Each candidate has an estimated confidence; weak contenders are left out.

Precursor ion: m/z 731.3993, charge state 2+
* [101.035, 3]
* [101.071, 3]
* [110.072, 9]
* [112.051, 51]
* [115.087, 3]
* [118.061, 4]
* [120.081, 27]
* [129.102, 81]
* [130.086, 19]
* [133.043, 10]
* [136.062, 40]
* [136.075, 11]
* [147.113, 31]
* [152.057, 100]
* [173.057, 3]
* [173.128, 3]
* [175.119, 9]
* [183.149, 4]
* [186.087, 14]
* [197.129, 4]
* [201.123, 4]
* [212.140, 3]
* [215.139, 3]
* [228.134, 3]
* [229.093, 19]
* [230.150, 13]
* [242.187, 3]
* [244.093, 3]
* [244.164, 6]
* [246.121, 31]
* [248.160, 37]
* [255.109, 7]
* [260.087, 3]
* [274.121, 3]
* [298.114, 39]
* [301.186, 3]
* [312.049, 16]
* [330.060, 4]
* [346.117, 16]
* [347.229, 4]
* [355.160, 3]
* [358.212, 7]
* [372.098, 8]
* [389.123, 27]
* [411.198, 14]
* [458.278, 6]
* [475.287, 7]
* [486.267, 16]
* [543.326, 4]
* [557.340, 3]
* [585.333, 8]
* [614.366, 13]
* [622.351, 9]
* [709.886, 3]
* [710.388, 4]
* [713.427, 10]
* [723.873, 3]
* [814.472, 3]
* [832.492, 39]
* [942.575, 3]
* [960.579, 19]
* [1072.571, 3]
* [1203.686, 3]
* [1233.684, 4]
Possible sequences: {"(carb)-GQC(cam)IKPLFGAVTK": "secure, 99%"}
Chemical formula: C65H108N18O18S; Backbone bonds with an ion: 10 of 12; Protein: Fibrillin-1 (FBN1, P35555); Position in protein: 668-680
What each peak is: y1 (147.113), y2 (248.160), y3 (347.229), y5 (475.287), y6 (622.351), y8 (832.492), y9 (960.579), b1 (101.035), b2 (229.093), b3 (389.123), y1-H2O (129.102), y1-NH3 (130.086), y2-H2O (230.150), y9-H2O (942.575), b3-NH3 (372.098), internal GAV (228.134), internal PLF (358.212), imm. Q (101.071), imm. F (120.081), imm. C(cam) (133.043)

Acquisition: Sample organism: Homo sapiens. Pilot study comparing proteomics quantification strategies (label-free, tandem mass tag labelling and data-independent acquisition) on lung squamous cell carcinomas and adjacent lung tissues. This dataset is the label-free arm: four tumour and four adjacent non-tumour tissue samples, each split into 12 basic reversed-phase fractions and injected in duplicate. Conditions of this sample: material: lung tissue; clinical group: lung squamous cell carcinoma tumor; method: label-free LC-MS/MS, Q Exactive, basic reversed-phase fractionation; fraction: bRPLC fraction 05. The protein sample was treated with trypsin for digestion. The peptide ions were fragmented by HCD.